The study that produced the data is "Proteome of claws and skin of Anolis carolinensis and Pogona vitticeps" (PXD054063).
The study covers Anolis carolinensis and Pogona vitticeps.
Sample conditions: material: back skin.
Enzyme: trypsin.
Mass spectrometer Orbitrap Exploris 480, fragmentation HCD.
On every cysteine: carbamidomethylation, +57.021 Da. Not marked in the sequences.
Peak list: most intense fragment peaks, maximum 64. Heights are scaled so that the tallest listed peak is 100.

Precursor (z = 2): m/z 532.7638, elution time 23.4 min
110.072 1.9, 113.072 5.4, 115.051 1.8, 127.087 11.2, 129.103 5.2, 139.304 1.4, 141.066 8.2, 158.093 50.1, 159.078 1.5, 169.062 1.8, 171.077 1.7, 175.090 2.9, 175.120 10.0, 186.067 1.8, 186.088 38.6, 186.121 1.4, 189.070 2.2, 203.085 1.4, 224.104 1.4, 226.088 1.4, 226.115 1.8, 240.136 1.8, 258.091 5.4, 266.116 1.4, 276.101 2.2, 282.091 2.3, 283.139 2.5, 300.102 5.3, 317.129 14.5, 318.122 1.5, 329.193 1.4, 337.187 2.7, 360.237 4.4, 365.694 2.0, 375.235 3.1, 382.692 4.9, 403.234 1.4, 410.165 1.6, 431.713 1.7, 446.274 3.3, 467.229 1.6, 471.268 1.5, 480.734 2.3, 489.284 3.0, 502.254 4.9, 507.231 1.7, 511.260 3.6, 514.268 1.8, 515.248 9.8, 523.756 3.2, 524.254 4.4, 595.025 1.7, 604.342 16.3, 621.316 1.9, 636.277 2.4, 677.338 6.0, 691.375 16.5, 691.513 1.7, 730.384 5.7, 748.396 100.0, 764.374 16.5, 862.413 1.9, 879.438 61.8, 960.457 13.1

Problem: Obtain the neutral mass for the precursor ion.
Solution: 1063.513 Da; that is (m/z − 1.00728) times 2.

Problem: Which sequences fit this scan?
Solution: NAMGSASATVR 99%

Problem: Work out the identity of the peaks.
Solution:
ion	m/z
int(SA-H2O)	141.07
a2	158.09
int(SA)	159.08
b2-NH3	169.06
int(AM-CO)	175.09
y1	175.12
b2	186.09
int(MG)	189.07
int(AM)	203.09
int(MGS-H2O)	258.09
int(MGS)	276.10
b3-NH3	300.10
b3	317.13
y7-H2O(2+)	337.19
y8-H2O(2+)	365.69
y3	375.24
y9-NH3(2+)	431.71
y4	446.27
y10-NH3(2+)	467.23
precursor-H2O(2+)	523.76
precursor-NH3(2+)	524.25
y6	604.34
y7	691.38
y8-H2O	730.38
y8	748.40
y9-NH3	862.41
y9	879.44

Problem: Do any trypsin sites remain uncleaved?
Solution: None were missed.

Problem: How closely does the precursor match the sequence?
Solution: Referenced to the computed m/z of 532.7613, the error is +4.7 ppm.

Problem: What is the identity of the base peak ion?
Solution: m/z 748.396 is identified as y8, representing the last 8 residues (GSASATVR), charge 1+.